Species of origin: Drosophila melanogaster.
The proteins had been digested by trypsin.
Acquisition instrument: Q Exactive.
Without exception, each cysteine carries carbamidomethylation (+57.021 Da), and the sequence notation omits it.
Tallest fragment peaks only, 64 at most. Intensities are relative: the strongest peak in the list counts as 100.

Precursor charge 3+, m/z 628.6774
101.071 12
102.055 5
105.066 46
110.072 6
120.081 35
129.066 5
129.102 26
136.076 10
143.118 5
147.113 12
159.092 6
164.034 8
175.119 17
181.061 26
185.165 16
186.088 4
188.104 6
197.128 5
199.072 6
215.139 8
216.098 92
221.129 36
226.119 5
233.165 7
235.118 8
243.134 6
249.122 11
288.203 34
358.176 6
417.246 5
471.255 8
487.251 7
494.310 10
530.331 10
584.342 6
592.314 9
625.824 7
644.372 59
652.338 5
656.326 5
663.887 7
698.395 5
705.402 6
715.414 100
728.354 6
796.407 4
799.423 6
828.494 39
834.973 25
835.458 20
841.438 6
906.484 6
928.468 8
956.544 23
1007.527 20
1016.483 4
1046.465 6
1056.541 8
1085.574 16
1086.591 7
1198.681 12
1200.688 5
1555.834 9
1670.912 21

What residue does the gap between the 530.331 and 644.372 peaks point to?
A residue mass of 114.043, that of asparagine (N), matches the observed gap of 114.041.

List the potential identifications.
* SQLNDKIEQIANLELR, probability 99%

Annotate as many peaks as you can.
y1 +R	175.12
y2 +L	288.20
y3 +E	417.25
y4 +L	530.33
y5 +N	644.37
y6 +A	715.41
y7 +I	828.49
y8 +Q	956.54
y9 +E	1085.57
y10 +I	1198.68
y11²⁺ +K	663.89
y13 +ND	1555.83
y14²⁺ +L	834.97
b2 +SQ	216.10
b7	799.42
b8 +E	928.47
b9 +Q	1056.54
y6-NH3	698.40
b2-NH3	199.07
a2	188.10
internal AN	186.09
internal IE-CO	215.14
internal IE	243.13
internal LNDK	471.26
Imm-Q	101.07
Imm-E	102.06

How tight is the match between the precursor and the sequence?
Compared with the calculated m/z (628.6777), the error amounts to -0.5 ppm.

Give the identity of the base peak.
Ion y6 is the peak at m/z 715.414: the last 6 residues (ANLELR), charge 1+.

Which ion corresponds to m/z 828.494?
What appears at m/z 828.494 is y7, namely the last 7 residues (IANLELR), charge 1+.